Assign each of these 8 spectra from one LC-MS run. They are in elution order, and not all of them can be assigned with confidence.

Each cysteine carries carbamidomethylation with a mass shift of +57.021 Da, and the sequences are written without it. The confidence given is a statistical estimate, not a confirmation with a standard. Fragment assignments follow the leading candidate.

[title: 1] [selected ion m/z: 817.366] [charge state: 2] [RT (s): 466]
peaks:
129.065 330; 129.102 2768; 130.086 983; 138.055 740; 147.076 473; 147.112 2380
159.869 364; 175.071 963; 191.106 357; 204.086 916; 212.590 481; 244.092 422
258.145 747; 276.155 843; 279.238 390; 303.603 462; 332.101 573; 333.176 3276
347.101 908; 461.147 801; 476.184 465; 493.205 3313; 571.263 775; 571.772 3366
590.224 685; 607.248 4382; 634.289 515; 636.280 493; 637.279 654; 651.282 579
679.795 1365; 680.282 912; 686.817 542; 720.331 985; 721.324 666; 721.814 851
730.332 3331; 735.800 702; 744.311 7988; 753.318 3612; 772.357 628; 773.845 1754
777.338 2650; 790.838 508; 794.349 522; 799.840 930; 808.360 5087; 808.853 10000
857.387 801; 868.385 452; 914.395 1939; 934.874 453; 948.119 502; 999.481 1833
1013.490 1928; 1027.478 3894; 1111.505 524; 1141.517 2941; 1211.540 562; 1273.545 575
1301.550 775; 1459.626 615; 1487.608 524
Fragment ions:
147.112 → y1
276.155 → y2
333.176 → y3
493.205 → y4
607.248 → y5
720.331 → y6
857.387 → y7
1013.490 → y8
571.772 → y9++
686.817 → y11++
730.332 → y12++
773.845 → y13++
175.071 → b2
777.338 → b7
914.395 → b8
1027.478 → b9
1141.517 → b10
571.263 → b10++
1301.550 → b11
651.282 → b11++
679.795 → b12++
1487.608 → b13
744.311 → b13++
129.102 → y1-H2O
130.086 → y1-NH3
258.145 → y2-H2O
476.184 → y4-NH3
590.224 → y5-NH3
721.324 → y12-H2O++
721.814 → y12-NH3++
244.092 → b3-H2O
735.800 → b13-NH3++
147.076 → a2
999.481 → a9
1459.626 → a13
808.360 → parent-H2O++
808.853 → parent-NH3++
332.101 → int(NCG)
347.101 → int(CGE)
461.147 → int(NCGE)
Candidate peptides:
  SSSTEERHLNCGEK | very strong, 99%

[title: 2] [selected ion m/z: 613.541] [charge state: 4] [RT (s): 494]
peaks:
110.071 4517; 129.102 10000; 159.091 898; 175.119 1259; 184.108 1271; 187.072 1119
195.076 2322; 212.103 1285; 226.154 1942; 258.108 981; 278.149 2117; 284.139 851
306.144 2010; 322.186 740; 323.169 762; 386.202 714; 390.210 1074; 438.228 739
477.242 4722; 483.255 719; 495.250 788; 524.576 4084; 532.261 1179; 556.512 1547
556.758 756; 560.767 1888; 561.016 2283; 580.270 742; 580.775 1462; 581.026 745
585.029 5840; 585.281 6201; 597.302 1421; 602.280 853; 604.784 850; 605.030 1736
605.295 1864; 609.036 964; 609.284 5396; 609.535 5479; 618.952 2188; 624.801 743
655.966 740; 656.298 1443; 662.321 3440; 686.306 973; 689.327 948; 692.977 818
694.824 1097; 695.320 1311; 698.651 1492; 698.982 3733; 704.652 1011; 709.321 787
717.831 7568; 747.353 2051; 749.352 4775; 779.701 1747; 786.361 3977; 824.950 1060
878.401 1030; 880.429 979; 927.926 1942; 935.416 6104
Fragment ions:
175.119 → y1
390.210 → y3
477.242 → y4
605.295 → y5
662.321 → y6
749.352 → y7
878.401 → y8
935.416 → y9
532.261 → y10++
624.801 → y12++
689.327 → y13++
717.831 → y14++
786.361 → y15++
524.576 → y15+++
927.926 → y17++
618.952 → y17+++
704.652 → y19+++
747.353 → y20+++
560.767 → y20++++
779.701 → y21+++
585.029 → y21++++
212.103 → b2
597.302 → b5
880.429 → b7
602.280 → b10++
694.824 → b12++
709.321 → y14-NH3++
195.076 → b2-NH3
322.186 → b3-H2O
323.169 → b3-NH3
580.270 → b5-NH3
686.306 → b12-NH3++
184.108 → a2
609.036 → parent-H2O++++
609.284 → parent-NH3++++
187.072 → int(GE)
226.154 → int(PK)
258.108 → int(QE)
284.139 → int(PW)
386.202 → int(KQE)
483.255 → int(PKQE)
110.071 → H immonium
159.091 → W immonium
561.016 → y20++++ 13C
585.281 → y21++++ 13C
609.535 → parent-NH3++++ 13C
695.320 → b12++ 13C
Candidate peptides:
  NPKQEPWHGENAKGESGQSTNR | very strong, 99%

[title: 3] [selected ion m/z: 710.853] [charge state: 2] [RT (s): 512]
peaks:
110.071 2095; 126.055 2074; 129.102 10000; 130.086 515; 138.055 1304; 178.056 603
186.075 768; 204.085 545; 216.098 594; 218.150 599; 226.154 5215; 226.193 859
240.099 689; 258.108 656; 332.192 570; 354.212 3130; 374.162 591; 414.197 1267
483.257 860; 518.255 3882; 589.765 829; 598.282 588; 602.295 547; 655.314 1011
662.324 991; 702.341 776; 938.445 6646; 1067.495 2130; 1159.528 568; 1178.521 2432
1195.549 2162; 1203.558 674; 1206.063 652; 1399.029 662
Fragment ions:
218.150 → y2
332.192 → y3
518.255 → y5
655.314 → y6
938.445 → y8
1067.495 → y9
1195.549 → y10
598.282 → y10++
662.324 → y11++
226.154 → b2
354.212 → b3
483.257 → b4
1203.558 → b10
129.102 → y1-H2O
130.086 → y1-NH3
1178.521 → y10-NH3
589.765 → y10-NH3++
702.341 → parent-NH3++
240.099 → int(QE-H2O)
258.108 → int(QE)
110.071 → H immonium
Candidate peptides:
  PKQEPWHGENAK | very strong, 99%

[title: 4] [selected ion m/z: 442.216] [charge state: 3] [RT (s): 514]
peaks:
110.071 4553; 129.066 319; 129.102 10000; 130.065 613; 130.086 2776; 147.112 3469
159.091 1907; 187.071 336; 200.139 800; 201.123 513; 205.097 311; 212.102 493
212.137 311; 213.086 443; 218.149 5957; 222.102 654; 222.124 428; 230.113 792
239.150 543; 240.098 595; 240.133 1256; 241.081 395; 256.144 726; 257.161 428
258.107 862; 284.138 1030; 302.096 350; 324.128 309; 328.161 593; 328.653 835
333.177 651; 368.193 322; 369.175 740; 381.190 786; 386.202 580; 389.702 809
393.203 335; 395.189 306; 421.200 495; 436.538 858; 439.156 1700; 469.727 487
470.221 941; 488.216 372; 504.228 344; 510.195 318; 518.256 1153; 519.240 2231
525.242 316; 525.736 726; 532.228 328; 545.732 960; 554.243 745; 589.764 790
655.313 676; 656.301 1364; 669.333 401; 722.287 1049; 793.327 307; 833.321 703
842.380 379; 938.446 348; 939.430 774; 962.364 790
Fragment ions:
147.112 → y1
218.149 → y2
333.177 → y3
519.240 → y5
656.301 → y6
328.653 → y6++
842.380 → y7
939.430 → y8
470.221 → y8++
257.161 → b2
386.202 → b3
669.333 → b5
554.243 → b9++
589.764 → b10++
129.102 → y1-H2O
130.086 → y1-NH3
200.139 → y2-H2O
201.123 → y2-NH3
525.736 → y9-H2O++
239.150 → b2-H2O
240.133 → b2-NH3
368.193 → b3-H2O
369.175 → b3-NH3
395.189 → b6-NH3++
488.216 → b8-NH3++
545.732 → b9-NH3++
436.538 → parent-NH3+++
187.071 → int(GE)
230.113 → int(QE-CO)
240.098 → int(QE-H2O)
256.144 → int(PW-CO)
258.107 → int(QE)
284.138 → int(PW)
302.096 → int(GEN[Deamidated])
324.128 → int(HGE)
421.200 → int(PWH)
439.156 → int(HGEN[Deamidated])
722.287 → int(PWHGEN[Deamidated])
110.071 → H immonium
159.091 → W immonium
Candidate peptides:
  KQEPWHGEN[Deamidated]AK | very strong, 99%

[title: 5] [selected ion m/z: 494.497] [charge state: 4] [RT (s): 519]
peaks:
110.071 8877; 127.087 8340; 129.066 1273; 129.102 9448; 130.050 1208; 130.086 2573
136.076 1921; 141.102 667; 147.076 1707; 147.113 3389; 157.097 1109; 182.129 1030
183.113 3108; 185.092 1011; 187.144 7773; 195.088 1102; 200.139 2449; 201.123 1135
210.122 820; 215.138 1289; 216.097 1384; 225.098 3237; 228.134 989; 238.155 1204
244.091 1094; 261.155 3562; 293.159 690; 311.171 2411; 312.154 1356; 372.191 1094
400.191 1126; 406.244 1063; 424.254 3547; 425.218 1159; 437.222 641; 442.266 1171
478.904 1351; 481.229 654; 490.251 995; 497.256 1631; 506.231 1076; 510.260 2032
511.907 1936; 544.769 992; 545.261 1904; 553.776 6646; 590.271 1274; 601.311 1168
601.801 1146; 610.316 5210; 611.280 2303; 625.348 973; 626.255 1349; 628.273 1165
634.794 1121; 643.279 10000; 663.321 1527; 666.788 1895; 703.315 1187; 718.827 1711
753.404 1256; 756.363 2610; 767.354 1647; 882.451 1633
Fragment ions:
147.113 → y1
261.155 → y2
425.218 → y7++
611.280 → y10++
718.827 → y12++
767.354 → y13++
511.907 → y13+++
228.134 → b2
442.266 → b4
129.102 → y1-H2O
130.086 → y1-NH3
372.191 → y3-H2O
481.229 → y8-NH3++
544.769 → y9-H2O++
545.261 → y9-NH3++
210.122 → b2-H2O
311.171 → b3-H2O
312.154 → b3-NH3
424.254 → b4-H2O
200.139 → a2
110.071 → H immonium
Candidate peptides:
  QVTIPSQDQEHGHKENK | very strong, 99%

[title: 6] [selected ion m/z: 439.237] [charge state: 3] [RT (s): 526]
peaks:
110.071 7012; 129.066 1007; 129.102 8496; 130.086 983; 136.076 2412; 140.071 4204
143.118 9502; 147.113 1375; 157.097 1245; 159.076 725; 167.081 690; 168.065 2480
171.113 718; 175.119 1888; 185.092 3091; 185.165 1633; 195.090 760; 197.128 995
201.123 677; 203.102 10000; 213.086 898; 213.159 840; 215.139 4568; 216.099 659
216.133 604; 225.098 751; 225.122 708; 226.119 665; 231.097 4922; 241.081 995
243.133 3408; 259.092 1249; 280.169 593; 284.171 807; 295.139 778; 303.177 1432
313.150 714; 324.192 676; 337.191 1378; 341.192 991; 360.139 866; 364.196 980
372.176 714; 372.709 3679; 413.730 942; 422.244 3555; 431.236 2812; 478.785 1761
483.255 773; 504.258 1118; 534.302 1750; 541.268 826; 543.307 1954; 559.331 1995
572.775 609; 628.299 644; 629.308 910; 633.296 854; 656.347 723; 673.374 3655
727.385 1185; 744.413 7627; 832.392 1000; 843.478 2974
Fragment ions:
175.119 → y1
303.177 → y2
431.236 → y3
559.331 → y4
280.169 → y4++
673.374 → y5
337.191 → y5++
744.413 → y6
372.709 → y6++
843.478 → y7
422.244 → y7++
478.785 → y8++
543.307 → y9++
231.097 → b2
360.139 → b3
656.347 → y5-NH3
727.385 → y6-NH3
364.196 → y6-NH3++
413.730 → y7-NH3++
534.302 → y9-H2O++
213.086 → b2-H2O
203.102 → a2
143.118 → int(VA-CO)
171.113 → int(VA)
185.165 → int(LV-CO)
213.159 → int(LV)
215.139 → int(EL-CO)
225.122 → int(EL-H2O)
241.081 → int(EE-H2O)
243.133 → int(EL)
259.092 → int(EE)
372.176 → int(EEL)
Candidate peptides:
  TEELVANKQQR | very strong, 99%

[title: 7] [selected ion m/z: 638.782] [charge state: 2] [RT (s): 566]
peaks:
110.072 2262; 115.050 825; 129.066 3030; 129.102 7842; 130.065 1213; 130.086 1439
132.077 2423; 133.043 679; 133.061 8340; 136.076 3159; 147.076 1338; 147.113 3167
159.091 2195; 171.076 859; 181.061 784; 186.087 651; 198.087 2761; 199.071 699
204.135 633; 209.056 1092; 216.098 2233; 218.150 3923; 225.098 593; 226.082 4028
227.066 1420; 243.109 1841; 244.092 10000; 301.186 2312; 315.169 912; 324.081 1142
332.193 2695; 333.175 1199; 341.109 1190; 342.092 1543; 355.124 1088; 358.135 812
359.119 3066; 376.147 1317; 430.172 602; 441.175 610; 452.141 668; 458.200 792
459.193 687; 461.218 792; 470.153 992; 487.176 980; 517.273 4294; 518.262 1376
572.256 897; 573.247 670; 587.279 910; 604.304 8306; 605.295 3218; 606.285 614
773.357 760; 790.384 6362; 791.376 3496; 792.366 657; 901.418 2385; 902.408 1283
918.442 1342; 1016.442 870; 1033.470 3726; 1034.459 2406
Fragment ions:
147.113 → y1
218.150 → y2
332.193 → y3
517.273 → y5
604.304 → y6
790.384 → y7
918.442 → y8
1033.470 → y9
244.092 → b2
359.119 → b3
487.176 → b4
129.102 → y1-H2O
130.086 → y1-NH3
315.169 → y3-NH3
587.279 → y6-NH3
773.357 → y7-NH3
901.418 → y8-NH3
1016.442 → y9-NH3
572.256 → y10-H2O++
226.082 → b2-H2O
227.066 → b2-NH3
341.109 → b3-H2O
342.092 → b3-NH3
470.153 → b4-NH3
216.098 → a2
186.087 → int(GQ)
243.109 → int(QN)
430.172 → int(DQW)
159.091 → W immonium
Candidate peptides:
  N[Deamidated]QDQWSGQNAK | weak, 55%
  NQ[Deamidated]DQWSGQNAK | weak, 40%
Localization is not certain.

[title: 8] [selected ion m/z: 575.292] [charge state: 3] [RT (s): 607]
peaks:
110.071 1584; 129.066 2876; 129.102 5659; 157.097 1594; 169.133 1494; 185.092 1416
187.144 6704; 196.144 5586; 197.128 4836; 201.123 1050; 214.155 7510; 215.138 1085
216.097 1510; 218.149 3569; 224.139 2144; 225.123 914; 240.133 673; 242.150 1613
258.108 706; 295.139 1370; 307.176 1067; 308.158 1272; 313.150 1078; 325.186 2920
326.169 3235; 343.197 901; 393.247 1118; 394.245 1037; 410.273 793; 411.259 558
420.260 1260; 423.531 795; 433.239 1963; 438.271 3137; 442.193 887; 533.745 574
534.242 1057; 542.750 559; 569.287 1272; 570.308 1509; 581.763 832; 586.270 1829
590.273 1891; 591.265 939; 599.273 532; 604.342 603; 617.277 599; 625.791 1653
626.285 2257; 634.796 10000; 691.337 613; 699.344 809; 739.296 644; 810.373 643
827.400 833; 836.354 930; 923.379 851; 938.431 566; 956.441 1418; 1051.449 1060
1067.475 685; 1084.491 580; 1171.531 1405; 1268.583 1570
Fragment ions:
218.149 → y2
433.239 → y4
699.344 → y6
827.400 → y7
956.441 → y8
1084.491 → y9
542.750 → y9++
1171.531 → y10
586.270 → y10++
1268.583 → y11
634.796 → y11++
691.337 → y12++
242.150 → b2
343.197 → b3
201.123 → y2-NH3
810.373 → y7-NH3
938.431 → y8-H2O
1067.475 → y9-NH3
533.745 → y9-H2O++
534.242 → y9-NH3++
625.791 → y11-H2O++
626.285 → y11-NH3++
224.139 → b2-H2O
225.123 → b2-NH3
325.186 → b3-H2O
326.169 → b3-NH3
438.271 → b4-H2O
214.155 → a2
569.287 → parent-H2O+++
157.097 → int(PS-CO)
185.092 → int(PS)
187.144 → int(IT-CO)
197.128 → int(IT-H2O)
215.138 → int(IT)
216.097 → int(SQ)
258.108 → int(QE)
295.139 → int(PSQ-H2O)
313.150 → int(PSQ)
442.193 → int(PSQE)
110.071 → H immonium
Candidate peptides:
  QITIPSQEQEHSQKA | very strong, 99%

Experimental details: Sample: Homo sapiens. Sample conditions: material: seminal plasma. Fragmentation | HCD.